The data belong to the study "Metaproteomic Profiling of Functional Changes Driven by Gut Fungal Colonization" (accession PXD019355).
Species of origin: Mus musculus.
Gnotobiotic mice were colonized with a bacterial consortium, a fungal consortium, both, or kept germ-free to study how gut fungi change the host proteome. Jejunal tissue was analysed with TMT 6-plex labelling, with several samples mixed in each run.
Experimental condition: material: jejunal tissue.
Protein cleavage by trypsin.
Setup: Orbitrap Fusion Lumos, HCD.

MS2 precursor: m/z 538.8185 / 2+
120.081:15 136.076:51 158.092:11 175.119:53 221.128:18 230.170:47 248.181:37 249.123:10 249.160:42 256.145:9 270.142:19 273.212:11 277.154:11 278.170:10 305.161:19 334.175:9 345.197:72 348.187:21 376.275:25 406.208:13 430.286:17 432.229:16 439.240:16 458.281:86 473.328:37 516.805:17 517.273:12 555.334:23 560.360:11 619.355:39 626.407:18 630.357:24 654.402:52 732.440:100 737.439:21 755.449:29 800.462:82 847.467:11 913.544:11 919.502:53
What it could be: {"(tmt)-DLPVTFR": "almost certain"}
Mods: a TMT 6/10/11-plex tag on the N-terminus | Molecular formula: C47[13C]4H82N11[15N]O13 | Precursor mass error: -0.4 ppm | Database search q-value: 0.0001 | Protein match: Angiotensin-converting enzyme (Ace, P09470) | Residues: 1006-1012 | Organism: Mus musculus | Observed mass: 1075.622 Da | Order not shown by the fragments: none
Annotation: imm F at 120.081; y1-NH3 at 158.092; y1 at 175.119; int. TF-CO at 221.128; cleaved tag at 230.170; int. TF at 249.123; y2-NH3 at 305.161; b1 at 345.197; y3-NH3 at 406.208; a2 at 430.286; b2 at 458.281; b3 at 555.334; y5 at 619.355; a4 at 626.407; b4 at 654.402; y6 at 732.440; b5-H2O at 737.439; b5 at 755.449